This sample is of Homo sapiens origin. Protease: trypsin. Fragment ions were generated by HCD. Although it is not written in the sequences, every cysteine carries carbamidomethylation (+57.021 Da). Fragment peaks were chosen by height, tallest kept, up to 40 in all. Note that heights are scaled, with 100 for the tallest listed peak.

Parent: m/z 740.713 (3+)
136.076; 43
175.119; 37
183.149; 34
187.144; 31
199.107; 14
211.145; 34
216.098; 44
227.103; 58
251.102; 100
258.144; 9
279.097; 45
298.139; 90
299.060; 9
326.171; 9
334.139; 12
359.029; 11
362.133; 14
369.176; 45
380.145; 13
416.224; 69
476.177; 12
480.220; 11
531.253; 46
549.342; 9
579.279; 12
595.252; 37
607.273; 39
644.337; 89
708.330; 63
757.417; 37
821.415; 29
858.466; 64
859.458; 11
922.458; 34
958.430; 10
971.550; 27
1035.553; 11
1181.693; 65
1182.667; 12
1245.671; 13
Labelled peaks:
mz,ion
175.119,y1 +R
480.220,y4 +M(ox)SA
595.252,y5 +D
708.330,y6 +L
821.415,y7 +I
922.458,y8 +T
1035.553,y9 +L
1245.671,y11 +PL
279.097,b2 +DY
380.145,b3 +T
607.273,b5 +NL
416.224,y4-CH4SO
531.253,y5-CH4SO
644.337,y6-CH4SO
757.417,y7-CH4SO
858.466,y8-CH4SO
971.550,y9-CH4SO
1181.693,y11-CH4SO
362.133,b3-H2O
476.177,b4-H2O
958.430,b9-NH3
251.102,a2
579.279,a5
298.139,internal PEA
369.176,internal PEAA
136.076,immonium Y
Likeliest peptide: DYTNLPEAAPLLTILDM(ox)SAR (confident)
Mods: oxidation on M17 | Chemical formula: C97H158N24O33S | Matched intensity: 78% | Residues the ladder does not order: D1-Y2, N4-L5, P6-A9, P10-L11, M17-A19